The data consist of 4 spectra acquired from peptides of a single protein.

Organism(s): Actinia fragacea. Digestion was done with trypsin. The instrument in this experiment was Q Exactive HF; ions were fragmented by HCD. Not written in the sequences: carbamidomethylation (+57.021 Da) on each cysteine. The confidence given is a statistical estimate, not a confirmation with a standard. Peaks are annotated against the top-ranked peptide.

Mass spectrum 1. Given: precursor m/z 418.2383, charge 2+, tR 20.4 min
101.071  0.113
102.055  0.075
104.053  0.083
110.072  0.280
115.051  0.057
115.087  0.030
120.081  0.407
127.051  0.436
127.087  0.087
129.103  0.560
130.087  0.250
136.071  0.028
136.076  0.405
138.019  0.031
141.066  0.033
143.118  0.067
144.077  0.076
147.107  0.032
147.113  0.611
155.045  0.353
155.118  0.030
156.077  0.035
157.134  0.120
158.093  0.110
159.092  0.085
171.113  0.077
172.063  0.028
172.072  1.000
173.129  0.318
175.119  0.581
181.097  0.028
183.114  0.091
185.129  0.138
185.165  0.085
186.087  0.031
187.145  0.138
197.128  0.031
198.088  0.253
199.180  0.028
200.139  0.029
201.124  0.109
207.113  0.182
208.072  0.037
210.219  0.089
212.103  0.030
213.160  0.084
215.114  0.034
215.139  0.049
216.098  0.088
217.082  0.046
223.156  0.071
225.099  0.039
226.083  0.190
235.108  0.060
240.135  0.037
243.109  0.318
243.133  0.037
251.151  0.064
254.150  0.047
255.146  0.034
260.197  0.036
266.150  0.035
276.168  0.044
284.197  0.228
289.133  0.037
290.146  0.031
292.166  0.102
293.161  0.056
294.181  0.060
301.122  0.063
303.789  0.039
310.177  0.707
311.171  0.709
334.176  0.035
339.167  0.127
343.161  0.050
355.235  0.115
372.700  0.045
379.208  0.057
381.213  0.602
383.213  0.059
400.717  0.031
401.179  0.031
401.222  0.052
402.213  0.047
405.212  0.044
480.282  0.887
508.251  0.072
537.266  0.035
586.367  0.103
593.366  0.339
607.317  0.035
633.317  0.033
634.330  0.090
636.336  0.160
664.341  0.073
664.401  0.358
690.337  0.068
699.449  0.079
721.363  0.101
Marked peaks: 147.11: y1, 310.18: y2, 381.21: y3, 480.28: y4, 593.37: y5, 664.40: y6, 172.07: b2, 243.11: b3, 129.10: y1-H2O, 130.09: y1-NH3, 292.17: y2-H2O, 155.05: b2-NH3, 225.10: b3-H2O, 226.08: b3-NH3, 339.17: b4-NH3, 144.08: a2, 215.11: a3, 143.12: VA-CO internal, 157.13: AL-CO internal, 158.09: NA-CO internal, 171.11: VA internal, 185.13: AL internal, 185.17: LV-CO internal, 186.09: NA internal, 207.11: AY-CO internal, 213.16: LV internal, 235.11: AY internal, 284.20: ALV internal, 334.18: VAY internal, 355.24: ALVA internal, 136.08: Imm-Y
Peptide call: GNALVAYK
Estimated probability: 0.99

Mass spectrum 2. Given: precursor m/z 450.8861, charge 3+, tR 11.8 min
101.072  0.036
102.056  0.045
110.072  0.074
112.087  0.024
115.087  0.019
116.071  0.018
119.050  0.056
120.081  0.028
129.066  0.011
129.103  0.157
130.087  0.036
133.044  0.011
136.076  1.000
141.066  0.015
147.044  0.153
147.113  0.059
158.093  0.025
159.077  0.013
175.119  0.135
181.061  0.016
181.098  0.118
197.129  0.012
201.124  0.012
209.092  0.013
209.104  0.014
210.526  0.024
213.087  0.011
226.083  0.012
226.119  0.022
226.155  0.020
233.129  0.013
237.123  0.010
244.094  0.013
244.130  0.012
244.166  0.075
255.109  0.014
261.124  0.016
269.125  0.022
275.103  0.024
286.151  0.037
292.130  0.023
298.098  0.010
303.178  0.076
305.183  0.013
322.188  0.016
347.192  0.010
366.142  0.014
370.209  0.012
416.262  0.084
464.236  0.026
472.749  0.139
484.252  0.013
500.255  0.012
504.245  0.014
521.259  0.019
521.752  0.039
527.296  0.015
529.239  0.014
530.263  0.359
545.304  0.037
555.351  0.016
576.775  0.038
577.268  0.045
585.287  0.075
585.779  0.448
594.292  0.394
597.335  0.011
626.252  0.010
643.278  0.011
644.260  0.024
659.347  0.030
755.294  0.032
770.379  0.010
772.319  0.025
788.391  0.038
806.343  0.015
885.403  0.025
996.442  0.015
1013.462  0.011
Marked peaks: 175.12: y1, 303.18: y2, 416.26: y3, 545.30: y4, 659.35: y5, 788.39: y6, 472.75: y7++, 530.26: y8++, 594.29: y9++, 292.13: b2, 806.34: b6, 158.09: y1-NH3, 286.15: y2-NH3, 527.30: y4-H2O, 770.38: y6-H2O, 464.24: y7-NH3++, 521.26: y8-H2O++, 521.75: y8-NH3++, 585.29: y9-H2O++, 585.78: y9-NH3++, 275.10: b2-NH3, 244.09: QD internal, 529.24: QDRE internal, 101.07: Imm-Q, 102.06: Imm-E, 112.09: Imm-R-NH3, 136.08: Imm-Y
Peptide call: YQDRENELQR
Estimated probability: 0.99

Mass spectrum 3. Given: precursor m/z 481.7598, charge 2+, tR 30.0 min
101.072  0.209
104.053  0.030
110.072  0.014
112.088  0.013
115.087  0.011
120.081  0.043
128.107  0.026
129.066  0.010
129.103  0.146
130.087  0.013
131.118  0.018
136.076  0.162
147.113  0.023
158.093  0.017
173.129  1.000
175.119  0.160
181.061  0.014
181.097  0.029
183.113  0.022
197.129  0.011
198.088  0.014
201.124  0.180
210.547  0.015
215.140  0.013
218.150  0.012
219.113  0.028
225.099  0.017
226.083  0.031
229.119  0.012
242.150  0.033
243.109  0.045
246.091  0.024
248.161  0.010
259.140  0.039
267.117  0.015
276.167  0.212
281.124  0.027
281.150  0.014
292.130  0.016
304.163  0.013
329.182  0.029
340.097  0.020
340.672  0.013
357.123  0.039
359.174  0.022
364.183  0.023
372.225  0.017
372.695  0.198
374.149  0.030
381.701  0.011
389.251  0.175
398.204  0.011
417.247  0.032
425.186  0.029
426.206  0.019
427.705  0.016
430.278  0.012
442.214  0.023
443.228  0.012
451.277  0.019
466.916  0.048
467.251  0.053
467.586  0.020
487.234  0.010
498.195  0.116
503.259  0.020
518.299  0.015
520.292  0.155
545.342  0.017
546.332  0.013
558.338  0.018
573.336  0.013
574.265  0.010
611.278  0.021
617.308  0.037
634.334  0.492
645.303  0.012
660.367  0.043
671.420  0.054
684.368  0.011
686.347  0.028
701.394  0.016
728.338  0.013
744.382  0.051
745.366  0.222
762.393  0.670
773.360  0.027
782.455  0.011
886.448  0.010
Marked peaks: 175.12: y1, 276.17: y2, 389.25: y3, 520.29: y4, 634.33: y5, 762.39: y6, 381.70: y6++, 201.12: b2, 329.18: b3, 443.23: b4, 574.27: b5, 158.09: y1-NH3, 259.14: y2-NH3, 372.23: y3-NH3, 617.31: y5-NH3, 744.38: y6-H2O, 745.37: y6-NH3, 372.70: y6-H2O++, 183.11: b2-H2O, 173.13: a2, 197.13: IT-H2O internal, 215.14: IT internal, 242.15: LQ internal, 243.11: QN internal, 246.09: NM internal, 359.17: NMI internal, 374.15: QNM internal, 487.23: LQNM internal, 101.07: Imm-Q, 104.05: Imm-M, 112.09: Imm-R-NH3
Peptide call: SLQNMITR
Estimated probability: 0.99

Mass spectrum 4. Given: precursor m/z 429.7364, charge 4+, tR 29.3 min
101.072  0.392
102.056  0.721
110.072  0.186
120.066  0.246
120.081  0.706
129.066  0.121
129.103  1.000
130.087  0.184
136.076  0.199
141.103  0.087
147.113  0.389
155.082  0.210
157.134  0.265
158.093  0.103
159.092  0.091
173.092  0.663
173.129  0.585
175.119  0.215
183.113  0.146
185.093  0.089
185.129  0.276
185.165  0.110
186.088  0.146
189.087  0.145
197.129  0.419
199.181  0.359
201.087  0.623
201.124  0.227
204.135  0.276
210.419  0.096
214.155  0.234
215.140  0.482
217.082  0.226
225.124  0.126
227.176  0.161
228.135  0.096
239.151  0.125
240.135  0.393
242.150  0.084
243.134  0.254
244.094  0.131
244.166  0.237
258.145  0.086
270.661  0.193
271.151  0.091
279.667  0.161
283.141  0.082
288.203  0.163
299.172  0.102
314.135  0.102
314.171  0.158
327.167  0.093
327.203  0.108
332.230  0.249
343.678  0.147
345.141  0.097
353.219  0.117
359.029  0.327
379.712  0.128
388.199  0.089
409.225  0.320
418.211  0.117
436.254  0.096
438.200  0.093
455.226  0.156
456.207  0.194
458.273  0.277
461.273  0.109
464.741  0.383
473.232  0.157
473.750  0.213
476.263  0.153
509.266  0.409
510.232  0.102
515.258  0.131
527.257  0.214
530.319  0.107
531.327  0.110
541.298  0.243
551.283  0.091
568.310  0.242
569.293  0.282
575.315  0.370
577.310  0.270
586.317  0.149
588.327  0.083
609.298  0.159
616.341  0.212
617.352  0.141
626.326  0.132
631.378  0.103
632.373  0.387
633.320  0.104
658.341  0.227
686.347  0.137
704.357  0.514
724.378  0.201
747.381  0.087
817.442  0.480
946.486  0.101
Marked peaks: 147.11: y1, 204.14: y2, 332.23: y3, 461.27: y4, 575.32: y5, 704.36: y6, 817.44: y7, 409.23: y7++, 946.49: y8, 473.75: y8++, 509.27: y9++, 473.23: b4, 586.32: b5, 129.10: y1-H2O, 130.09: y1-NH3, 686.35: y6-H2O, 343.68: y6-H2O++, 464.74: y8-H2O++, 239.15: b2-H2O, 240.14: b2-NH3, 327.17: b3-NH3, 455.23: b4-H2O, 456.21: b4-NH3, 568.31: b5-H2O, 569.29: b5-NH3, 101.07: a1, 314.17: LAE internal, 102.06: Imm-E
Peptide call: QKSEILAELENEKGK
Estimated probability: 0.99

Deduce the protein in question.
Major antigen-like (LOC116302483, A0A6P8IMP2, Actinia tenebrosa).